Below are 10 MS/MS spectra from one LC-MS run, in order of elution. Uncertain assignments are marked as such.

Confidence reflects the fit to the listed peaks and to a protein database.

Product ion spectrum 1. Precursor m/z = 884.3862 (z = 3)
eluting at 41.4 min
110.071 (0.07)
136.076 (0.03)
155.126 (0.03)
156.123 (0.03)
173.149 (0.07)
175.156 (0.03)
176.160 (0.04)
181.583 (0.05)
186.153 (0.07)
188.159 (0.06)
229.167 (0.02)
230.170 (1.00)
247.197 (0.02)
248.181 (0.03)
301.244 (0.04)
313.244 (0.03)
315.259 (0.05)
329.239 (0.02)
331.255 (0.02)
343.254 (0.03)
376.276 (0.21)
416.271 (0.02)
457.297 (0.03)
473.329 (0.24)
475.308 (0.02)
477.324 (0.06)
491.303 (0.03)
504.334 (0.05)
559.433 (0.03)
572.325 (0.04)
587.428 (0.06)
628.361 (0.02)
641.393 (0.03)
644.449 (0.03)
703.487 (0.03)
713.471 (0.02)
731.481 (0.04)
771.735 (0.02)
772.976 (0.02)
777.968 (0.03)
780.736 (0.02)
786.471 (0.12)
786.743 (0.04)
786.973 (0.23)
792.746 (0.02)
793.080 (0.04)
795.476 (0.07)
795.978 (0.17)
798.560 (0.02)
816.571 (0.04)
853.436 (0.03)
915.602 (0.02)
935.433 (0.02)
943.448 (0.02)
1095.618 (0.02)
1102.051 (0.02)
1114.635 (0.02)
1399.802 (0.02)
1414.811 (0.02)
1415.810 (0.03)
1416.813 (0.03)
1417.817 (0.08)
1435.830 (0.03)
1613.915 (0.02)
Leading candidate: none found

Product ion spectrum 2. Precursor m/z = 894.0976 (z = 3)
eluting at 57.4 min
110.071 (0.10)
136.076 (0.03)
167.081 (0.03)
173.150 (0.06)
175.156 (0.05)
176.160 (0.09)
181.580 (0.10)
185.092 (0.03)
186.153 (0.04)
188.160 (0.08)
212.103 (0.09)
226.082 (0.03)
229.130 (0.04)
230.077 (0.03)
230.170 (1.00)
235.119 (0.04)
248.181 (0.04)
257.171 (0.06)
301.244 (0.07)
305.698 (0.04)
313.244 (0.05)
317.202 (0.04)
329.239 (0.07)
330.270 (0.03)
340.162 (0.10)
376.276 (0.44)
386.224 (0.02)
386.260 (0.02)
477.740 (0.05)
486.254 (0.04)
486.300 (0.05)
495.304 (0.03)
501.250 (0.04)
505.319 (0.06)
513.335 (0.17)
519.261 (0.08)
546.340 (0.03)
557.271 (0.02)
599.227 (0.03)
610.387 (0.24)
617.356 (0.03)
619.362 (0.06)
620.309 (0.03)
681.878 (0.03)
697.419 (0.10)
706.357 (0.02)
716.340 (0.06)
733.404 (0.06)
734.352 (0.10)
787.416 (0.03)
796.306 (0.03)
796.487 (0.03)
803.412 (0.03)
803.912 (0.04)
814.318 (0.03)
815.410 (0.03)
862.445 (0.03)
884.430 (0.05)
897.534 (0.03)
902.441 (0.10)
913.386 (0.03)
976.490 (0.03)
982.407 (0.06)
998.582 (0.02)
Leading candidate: [TMT6plex]-SSDTNVS[Phospho]PNQIN[Deamidated]DTTVSPHK[TMT6plex] (prob. 40%); else [TMT6plex]-SSDTNVS[Phospho]PN[Deamidated]QINDTTVSPHK[TMT6plex] (prob. 15%); else [TMT6plex]-SS[Phospho]DTNVSPNQINDTTVSPHK[TMT6plex] at M+1 (prob. 15%); else [TMT6plex]-SSDTNVS[Phospho]PNQ[Deamidated]INDTTVSPHK[TMT6plex] (prob. 10%); else something else (prob. 20%)
Ion assignments under the best match:
230.170,intact tag
376.276,y1
610.387,y3
513.335,y2
110.071,H immonium
902.441,b7-H3PO4
697.419,y4
734.352,b5
340.162,int. PNQ
519.261,b3
716.340,b5-H2O
982.407,b7-H2O
257.171,y2++
317.202,b1
305.698,y3++
501.250,b3-H2O
796.487,y5
620.309,b4
815.410,b6-H2O
897.534,y6
998.582,y7
386.224,b2-H2O
706.357,a5

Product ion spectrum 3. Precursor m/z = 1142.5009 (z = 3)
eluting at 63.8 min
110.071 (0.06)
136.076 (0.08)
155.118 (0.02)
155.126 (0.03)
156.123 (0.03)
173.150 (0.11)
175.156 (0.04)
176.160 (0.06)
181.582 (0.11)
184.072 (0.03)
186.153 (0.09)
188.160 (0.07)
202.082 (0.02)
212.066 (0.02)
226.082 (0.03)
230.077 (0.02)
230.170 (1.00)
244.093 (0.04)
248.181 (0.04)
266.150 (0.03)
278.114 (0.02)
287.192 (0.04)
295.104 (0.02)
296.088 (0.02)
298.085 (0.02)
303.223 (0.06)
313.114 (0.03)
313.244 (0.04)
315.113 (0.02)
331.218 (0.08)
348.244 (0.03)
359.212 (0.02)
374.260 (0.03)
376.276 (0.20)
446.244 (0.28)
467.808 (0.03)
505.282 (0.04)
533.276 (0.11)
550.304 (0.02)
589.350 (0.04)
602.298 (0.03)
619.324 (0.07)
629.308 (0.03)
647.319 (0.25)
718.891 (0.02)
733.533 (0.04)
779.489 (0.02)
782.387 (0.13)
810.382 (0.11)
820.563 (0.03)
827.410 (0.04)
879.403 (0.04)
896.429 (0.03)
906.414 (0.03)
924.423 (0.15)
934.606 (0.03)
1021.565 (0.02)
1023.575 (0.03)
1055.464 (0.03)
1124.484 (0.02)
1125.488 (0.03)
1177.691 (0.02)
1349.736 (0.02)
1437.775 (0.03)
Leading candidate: [TMT6plex]-TDSNYNMS[Phospho]NENES[Phospho]ISGDNENSK[TMT6plex]K[TMT6plex] at M+1 (prob. 75%); else [TMT6plex]-TDSNYNMS[Phospho]NENESIS[Phospho]GDNENSK[TMT6plex]K[TMT6plex] at M+1 (prob. 15%); else [TMT6plex]-TDSNYNMSNENES[Phospho]IS[Phospho]GDNENSK[TMT6plex]K[TMT6plex] at M+1 (prob. 5%)
Positional isomers that this scan does not fully resolve.
Ion assignments under the best match:
230.170,intact tag
446.244,b2
647.319,b4
376.276,y1
924.423,b6
782.387,a5
533.276,b3
810.382,b5
136.076,Y immonium
331.218,b1
619.324,a4
303.223,a1
589.350,y6++
505.282,a3
733.533,y2
1055.464,b7
896.429,a6
820.563,y3
934.606,y4
629.308,b4-H2O
1125.488,b8-H3PO4 iso1
467.808,y4++
906.414,b6-H2O
1177.691,y6
1124.484,b8-H3PO4
1349.736,y8
718.891,y9++

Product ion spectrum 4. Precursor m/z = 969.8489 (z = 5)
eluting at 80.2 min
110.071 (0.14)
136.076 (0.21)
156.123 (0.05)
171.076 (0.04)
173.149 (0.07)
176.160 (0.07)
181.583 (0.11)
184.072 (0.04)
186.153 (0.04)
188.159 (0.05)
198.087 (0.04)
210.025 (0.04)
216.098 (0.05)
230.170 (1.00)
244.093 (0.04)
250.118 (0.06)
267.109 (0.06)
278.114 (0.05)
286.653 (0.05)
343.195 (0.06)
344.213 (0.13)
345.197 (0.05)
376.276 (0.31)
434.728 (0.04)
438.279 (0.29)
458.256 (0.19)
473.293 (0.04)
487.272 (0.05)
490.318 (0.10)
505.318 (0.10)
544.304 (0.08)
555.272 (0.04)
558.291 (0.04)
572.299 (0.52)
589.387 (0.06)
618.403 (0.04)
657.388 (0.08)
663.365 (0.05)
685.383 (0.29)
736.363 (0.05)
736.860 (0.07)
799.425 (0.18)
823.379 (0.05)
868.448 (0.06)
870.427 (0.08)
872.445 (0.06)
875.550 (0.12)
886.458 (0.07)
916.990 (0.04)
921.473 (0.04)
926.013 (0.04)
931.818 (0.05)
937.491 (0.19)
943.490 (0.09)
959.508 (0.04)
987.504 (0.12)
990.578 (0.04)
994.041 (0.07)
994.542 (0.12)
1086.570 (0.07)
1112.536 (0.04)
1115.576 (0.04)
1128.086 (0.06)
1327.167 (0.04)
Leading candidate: [TMT6plex]-NNNINSTVNY[Phospho]DNTNTEENITS[Phospho]DHC[Carbamidomethyl]NIK[TMT6plex]DDTRLEK[TMT6plex] at M+2 (prob. 10%); else [TMT6plex]-NNNINSTVNY[Phospho]DNT[Phospho]NTEENITSDHC[Carbamidomethyl]NIK[TMT6plex]DDTRLEK[TMT6plex] at M+2 (prob. 10%); else [TMT6plex]-NNNINSTVNY[Phospho]DNTNT[Phospho]EENITSDHC[Carbamidomethyl]NIK[TMT6plex]DDTRLEK[TMT6plex] at M+2 (prob. 10%); else [TMT6plex]-NNNINSTVNYDNTNTEENIT[Phospho]S[Phospho]DHC[Carbamidomethyl]NIK[TMT6plex]DDTRLEK[TMT6plex] at M+2 (prob. 10%); else something else (prob. 60%)
Positional isomers that this scan does not fully resolve.
Ion assignments under the best match:
230.170,intact tag
572.299,b3
376.276,y1
685.383,b4
438.279,y5++
136.076,Y immonium
458.256,b2
799.425,b5
110.071,H immonium
344.213,b1
994.542,y12++ iso1
987.504,b7
875.550,y5
505.318,y2
544.304,a3
657.388,a4
886.458,b6
1086.570,b8
994.041,y12++
868.448,b6-H2O
216.098,int. NT
959.508,a7
990.578,y6
198.087,int. NT-H2O
618.403,y3
473.293,int. K[TMT6plex]D
555.272,b3-NH3
244.093,int. EN

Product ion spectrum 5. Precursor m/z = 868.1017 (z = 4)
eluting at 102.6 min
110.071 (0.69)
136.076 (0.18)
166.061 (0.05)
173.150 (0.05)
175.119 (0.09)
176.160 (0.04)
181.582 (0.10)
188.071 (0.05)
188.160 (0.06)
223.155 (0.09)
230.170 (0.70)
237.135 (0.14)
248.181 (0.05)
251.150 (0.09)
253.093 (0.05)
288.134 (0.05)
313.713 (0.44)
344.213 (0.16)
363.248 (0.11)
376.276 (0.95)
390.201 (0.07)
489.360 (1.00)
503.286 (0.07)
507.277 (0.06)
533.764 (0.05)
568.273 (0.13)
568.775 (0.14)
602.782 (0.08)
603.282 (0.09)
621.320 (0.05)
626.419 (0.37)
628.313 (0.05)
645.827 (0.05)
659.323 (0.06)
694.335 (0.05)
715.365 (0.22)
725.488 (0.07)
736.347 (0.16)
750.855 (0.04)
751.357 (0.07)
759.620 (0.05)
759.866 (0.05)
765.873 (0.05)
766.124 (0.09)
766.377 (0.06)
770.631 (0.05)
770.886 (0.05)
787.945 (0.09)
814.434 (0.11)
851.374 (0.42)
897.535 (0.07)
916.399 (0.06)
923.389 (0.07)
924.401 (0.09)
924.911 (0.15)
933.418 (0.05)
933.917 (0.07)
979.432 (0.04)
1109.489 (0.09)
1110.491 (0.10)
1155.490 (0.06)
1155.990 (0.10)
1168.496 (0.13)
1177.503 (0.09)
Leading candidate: [TMT6plex]-NYNDDQRS[Phospho]LSNYS[Phospho]DTS[Phospho]Y[Phospho]GDVHLK[TMT6plex] (prob. 10%); else [TMT6plex]-NYNDDQRS[Phospho]LSNYSDT[Phospho]S[Phospho]Y[Phospho]GDVHLK[TMT6plex] (prob. 10%); else [TMT6plex]-NYNDDQRS[Phospho]LSNY[Phospho]S[Phospho]DTSY[Phospho]GDVHLK[TMT6plex] (prob. 10%); else [TMT6plex]-NYNDDQRS[Phospho]LSNYS[Phospho]DT[Phospho]S[Phospho]YGDVHLK[TMT6plex] (prob. 10%); else something else (prob. 60%)
Positional isomers that this scan does not fully resolve.
Ion assignments under the best match:
489.360,y2
376.276,y1
230.170,intact tag
110.071,H immonium
313.713,y3++
851.374,b5
626.419,y3
136.076,Y immonium
344.213,b1
736.347,b4
568.775,b7++ iso1
237.135,int. VH
568.273,b7++
363.248,y4++
223.155,int. HL-CO
251.150,int. HL
603.282,b8-H3PO4++ iso1
602.782,b8-H3PO4++
725.488,y4
897.535,y6
507.277,b2
659.323,b9-H3PO4++
759.866,b11-H3PO4++
621.320,b3
979.432,b6

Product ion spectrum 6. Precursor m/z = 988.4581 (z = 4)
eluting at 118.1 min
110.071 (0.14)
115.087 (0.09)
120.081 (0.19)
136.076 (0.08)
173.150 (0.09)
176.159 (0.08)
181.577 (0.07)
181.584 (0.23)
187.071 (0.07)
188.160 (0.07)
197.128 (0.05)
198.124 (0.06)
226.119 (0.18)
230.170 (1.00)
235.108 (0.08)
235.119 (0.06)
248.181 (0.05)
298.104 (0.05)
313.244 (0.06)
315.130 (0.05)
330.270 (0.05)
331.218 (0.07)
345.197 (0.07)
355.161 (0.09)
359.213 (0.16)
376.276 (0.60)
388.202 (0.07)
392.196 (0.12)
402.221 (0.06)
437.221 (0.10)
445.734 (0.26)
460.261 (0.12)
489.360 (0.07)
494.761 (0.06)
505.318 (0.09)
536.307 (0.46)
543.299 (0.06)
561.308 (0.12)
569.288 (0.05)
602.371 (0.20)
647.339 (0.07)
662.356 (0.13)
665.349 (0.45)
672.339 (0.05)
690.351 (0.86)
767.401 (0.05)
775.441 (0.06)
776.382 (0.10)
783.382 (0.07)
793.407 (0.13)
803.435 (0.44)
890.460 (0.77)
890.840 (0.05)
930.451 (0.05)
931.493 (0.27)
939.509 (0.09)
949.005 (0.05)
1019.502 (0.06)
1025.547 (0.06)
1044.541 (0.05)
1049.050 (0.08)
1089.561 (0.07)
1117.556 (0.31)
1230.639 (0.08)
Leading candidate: [TMT6plex]-ETTEIQGEIM[Oxidation]GETK[TMT6plex]S[Phospho]S[Phospho]IEADFEPQEC[Carbamidomethyl]K[TMT6plex] at M+1 (prob. 45%); else [TMT6plex]-ETTEIQGEIM[Oxidation]GET[Phospho]K[TMT6plex]S[Phospho]SIEADFEPQEC[Carbamidomethyl]K[TMT6plex] at M+1 (prob. 25%); else [TMT6plex]-ETTEIQGEIM[Oxidation]GET[Phospho]K[TMT6plex]SS[Phospho]IEADFEPQEC[Carbamidomethyl]K[TMT6plex] at M+1 (prob. 25%)
Positional isomers that this scan does not fully resolve.
Ion assignments under the best match:
230.170,intact tag
690.351,b4
890.460,y5
376.276,y1
536.307,y2
665.349,y3
803.435,b5
1117.556,b8
931.493,b6
445.734,y5++
120.081,F immonium
226.119,int. PQ
359.213,b1
793.407,y4
662.356,a4
561.308,b3
460.261,b2
776.382,y4-NH3
437.221,y5-NH3++
355.161,int. EPQ
1230.639,b9
1089.561,a8
331.218,a1
388.202,y4-H2O++
187.071,int. GE
647.339,y3-H2O
1019.502,y6
543.299,b3-H2O
198.124,int. PQ-CO
775.441,a5
315.130,int. QGE
672.339,b4-H2O

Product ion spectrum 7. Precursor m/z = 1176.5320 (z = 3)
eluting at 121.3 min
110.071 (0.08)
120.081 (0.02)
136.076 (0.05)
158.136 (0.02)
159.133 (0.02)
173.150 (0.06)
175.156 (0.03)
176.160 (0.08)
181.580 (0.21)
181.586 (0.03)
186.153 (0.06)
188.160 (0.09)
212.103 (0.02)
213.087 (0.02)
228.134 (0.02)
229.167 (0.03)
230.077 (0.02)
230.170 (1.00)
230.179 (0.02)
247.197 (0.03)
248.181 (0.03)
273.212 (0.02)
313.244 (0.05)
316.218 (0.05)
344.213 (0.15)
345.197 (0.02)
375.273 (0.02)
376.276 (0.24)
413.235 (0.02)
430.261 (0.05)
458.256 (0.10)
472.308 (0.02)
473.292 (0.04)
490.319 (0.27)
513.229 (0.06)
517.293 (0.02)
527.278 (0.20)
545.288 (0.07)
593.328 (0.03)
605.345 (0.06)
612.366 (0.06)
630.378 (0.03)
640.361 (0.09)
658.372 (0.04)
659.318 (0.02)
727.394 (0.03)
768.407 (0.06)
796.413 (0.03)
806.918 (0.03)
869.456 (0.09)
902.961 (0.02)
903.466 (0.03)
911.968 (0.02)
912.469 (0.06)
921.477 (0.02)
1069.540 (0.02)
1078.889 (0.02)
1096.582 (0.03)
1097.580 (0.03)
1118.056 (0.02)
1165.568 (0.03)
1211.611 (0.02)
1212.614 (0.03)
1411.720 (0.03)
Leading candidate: [TMT6plex]-NNSIS[Phospho]S[Phospho]ES[Phospho]K[TMT6plex]ENLDSIDNITYDNK[TMT6plex] (prob. 65%); else [TMT6plex]-NNSIS[Phospho]S[Phospho]ESK[TMT6plex]ENLDS[Phospho]IDNITYDNK[TMT6plex] (prob. 10%); else [TMT6plex]-NNSIS[Phospho]SES[Phospho]K[TMT6plex]ENLDS[Phospho]IDNITYDNK[TMT6plex] (prob. 10%); else [TMT6plex]-NNSISS[Phospho]ES[Phospho]K[TMT6plex]ENLDS[Phospho]IDNITYDNK[TMT6plex] (prob. 5%)
Positional isomers that this scan does not fully resolve.
Ion assignments under the best match:
230.170,intact tag
490.319,y2
376.276,y1
527.278,b3-H2O
344.213,b1
458.256,b2
869.456,y5
640.361,b4-H2O
545.288,b3
605.345,y3
768.407,y4
316.218,a1
136.076,Y immonium
430.261,a2
473.292,y2-NH3
658.372,b4
630.378,a4
1097.580,y7 iso1
727.394,b5-H3PO4
1411.720,y10
1096.582,y7
1212.614,y8 iso1
1211.611,y8
517.293,a3
472.308,y2-H2O

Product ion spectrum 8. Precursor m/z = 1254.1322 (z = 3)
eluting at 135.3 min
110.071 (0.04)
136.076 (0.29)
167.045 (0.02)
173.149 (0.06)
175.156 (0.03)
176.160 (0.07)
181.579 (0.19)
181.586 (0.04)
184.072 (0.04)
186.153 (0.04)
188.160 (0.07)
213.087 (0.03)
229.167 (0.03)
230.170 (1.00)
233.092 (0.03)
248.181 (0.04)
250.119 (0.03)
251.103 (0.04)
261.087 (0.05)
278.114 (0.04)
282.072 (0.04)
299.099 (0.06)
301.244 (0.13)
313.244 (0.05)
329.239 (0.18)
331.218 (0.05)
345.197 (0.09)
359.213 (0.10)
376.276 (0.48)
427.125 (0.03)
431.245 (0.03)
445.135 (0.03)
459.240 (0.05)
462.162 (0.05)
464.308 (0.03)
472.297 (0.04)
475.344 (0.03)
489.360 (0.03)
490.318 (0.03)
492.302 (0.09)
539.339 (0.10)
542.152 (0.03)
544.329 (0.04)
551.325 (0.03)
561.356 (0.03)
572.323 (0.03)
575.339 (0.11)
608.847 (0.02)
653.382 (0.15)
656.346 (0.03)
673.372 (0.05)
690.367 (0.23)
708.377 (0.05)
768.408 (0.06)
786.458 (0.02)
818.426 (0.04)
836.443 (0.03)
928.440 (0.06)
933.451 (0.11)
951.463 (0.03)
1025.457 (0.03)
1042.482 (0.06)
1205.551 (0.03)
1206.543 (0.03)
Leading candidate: [TMT6plex]-VYTDQDY[Phospho]S[Phospho]NEDYS[Phospho]NDYNYNC[Carbamidomethyl]DNYK[TMT6plex] (prob. 10%); else [TMT6plex]-VYTDQDYS[Phospho]NEDY[Phospho]S[Phospho]NDYNYNC[Carbamidomethyl]DNYK[TMT6plex] (prob. 5%); else [TMT6plex]-VYTDQDYS[Phospho]NEDYS[Phospho]NDY[Phospho]NYNC[Carbamidomethyl]DNYK[TMT6plex] (prob. 5%); else [TMT6plex]-VYT[Phospho]DQDY[Phospho]SNEDYS[Phospho]NDYNYNC[Carbamidomethyl]DNYK[TMT6plex] (prob. 5%); else something else (prob. 75%)
Positional isomers that this scan does not fully resolve.
Ion assignments under the best match:
230.170,intact tag
376.276,y1
136.076,Y immonium
690.367,b4-H2O
329.239,b1
653.382,y3
301.244,a1
933.451,b6-H2O
575.339,b3-H2O
539.339,y2
492.302,b2
768.408,y4
928.440,y5
1042.482,y6
708.377,b4
818.426,b5-H2O
278.114,int. YN
951.463,b6
464.308,a2
1205.551,y7
250.119,int. YN-CO
836.443,b5
1025.457,y6-NH3

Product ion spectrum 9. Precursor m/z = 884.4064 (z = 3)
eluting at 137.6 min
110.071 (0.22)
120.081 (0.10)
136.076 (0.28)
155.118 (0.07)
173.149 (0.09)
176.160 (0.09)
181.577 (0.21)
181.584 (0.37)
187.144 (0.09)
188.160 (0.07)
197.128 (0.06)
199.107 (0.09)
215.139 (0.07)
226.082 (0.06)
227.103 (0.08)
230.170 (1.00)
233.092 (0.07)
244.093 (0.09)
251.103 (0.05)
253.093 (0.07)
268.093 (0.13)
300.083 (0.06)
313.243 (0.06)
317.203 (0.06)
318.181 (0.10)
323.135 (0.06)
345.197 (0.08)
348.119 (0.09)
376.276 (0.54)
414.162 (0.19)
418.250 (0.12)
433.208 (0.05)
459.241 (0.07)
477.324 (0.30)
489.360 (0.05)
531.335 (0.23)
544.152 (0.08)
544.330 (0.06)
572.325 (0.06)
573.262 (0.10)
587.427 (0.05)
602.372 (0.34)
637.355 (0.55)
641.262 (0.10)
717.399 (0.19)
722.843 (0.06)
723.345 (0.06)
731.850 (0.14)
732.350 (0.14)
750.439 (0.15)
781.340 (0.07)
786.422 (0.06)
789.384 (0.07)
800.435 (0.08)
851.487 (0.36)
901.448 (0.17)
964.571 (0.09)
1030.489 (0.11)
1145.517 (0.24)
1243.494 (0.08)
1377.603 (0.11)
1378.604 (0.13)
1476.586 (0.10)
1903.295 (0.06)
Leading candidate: [TMT6plex]-STLADS[Phospho]DEDYS[Phospho]IITLC[Carbamidomethyl]TK[TMT6plex] at M+1 (prob. 75%); else [TMT6plex]-STLADS[Phospho]DEDY[Phospho]SIITLC[Carbamidomethyl]TK[TMT6plex] at M+1 (prob. 25%)
Positional isomers that this scan does not fully resolve.
Ion assignments under the best match:
230.170,intact tag
637.355,y3
376.276,y1
851.487,y5
602.372,b4
477.324,y2
136.076,Y immonium
1145.517,b9-H3PO4
531.335,b3
717.399,b5
901.448,b7-H3PO4
750.439,y4
418.250,b2
1030.489,b8-H3PO4
964.571,y6
187.144,int. TL-CO
1243.494,b9
215.139,int. TL
317.203,b1
197.128,int. TL-H2O
786.422,b6-H3PO4

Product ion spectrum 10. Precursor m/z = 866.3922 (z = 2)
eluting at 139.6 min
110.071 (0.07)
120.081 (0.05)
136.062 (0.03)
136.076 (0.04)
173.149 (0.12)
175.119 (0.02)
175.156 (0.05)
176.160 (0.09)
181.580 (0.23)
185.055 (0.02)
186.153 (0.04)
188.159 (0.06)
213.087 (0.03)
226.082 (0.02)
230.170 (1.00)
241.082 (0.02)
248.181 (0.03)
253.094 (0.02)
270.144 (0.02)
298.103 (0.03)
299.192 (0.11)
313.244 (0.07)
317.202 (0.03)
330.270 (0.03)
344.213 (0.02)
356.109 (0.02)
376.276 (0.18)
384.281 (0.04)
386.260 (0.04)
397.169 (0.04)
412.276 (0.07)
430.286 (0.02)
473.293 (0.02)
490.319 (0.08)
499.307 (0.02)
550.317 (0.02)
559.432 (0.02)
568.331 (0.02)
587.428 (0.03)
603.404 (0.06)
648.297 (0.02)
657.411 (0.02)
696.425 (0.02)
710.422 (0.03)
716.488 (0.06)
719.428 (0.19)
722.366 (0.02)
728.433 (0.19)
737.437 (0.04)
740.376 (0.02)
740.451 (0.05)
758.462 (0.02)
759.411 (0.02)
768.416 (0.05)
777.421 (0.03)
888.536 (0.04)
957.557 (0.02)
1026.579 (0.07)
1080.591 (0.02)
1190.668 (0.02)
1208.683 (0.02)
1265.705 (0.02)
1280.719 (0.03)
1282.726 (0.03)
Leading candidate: [TMT6plex]-S[Phospho]IS[Phospho]S[Phospho]GDLLNK[TMT6plex] (prob. 90%)
Ion assignments:
230.170,intact tag
376.276,y1
490.319,y2
412.276,b2-H3PO4
716.488,y4
603.404,y3
397.169,b1
888.536,y6
957.557,y7-H3PO4
473.293,y2-NH3

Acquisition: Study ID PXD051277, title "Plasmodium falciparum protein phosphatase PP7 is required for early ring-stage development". In terms of species, the sample is from Plasmodium falciparum 3D7. Recorded for this sample: strain: 3D7 DiCre PP7-HA:loxP; material: schizonts (saponin-lysed parasite pellet); medium: RPMI 1640 with Albumax II in human erythrocytes; extract: SMOAC phosphopeptide enrichment, basic reversed-phase fractionation; tmt channels: vehicle (DMSO) vs rapamycin-induced PP7 disruption, 5 each; fraction: fraction 4. Protease: trypsin. Note that the data were acquired on Orbitrap Eclipse with HCD fragmentation.